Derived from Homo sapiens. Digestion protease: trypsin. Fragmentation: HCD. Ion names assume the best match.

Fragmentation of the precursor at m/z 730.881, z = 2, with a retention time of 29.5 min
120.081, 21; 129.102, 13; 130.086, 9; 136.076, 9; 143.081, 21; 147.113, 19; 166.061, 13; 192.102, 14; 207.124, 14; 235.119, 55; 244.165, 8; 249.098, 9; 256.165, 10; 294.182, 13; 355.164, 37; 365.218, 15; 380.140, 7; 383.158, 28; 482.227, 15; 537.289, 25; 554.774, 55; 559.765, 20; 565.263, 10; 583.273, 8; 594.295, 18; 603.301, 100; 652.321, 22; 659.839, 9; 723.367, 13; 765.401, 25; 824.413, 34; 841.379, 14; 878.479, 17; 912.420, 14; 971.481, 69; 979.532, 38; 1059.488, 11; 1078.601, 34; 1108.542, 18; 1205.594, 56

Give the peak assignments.
120.081 -> imm(F) | 129.102 -> y1-H2O | 130.086 -> y1-NH3 | 143.081 -> b1 | 147.113 -> y1 | 207.124 -> internal PH-CO | 235.119 -> internal PH | 256.165 -> b2 | 294.182 -> y2 | 365.218 -> y3 | 554.774 -> y10++ | 594.295 -> y11-H2O++ | 603.301 -> y11++ | 659.839 -> y12++ | 723.367 -> y7 | 824.413 -> y8 | 971.481 -> y9 | 1108.542 -> y10 | 1205.594 -> y11

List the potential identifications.
1. [Carbamyl]-VIPHFTATADAFK: 0.99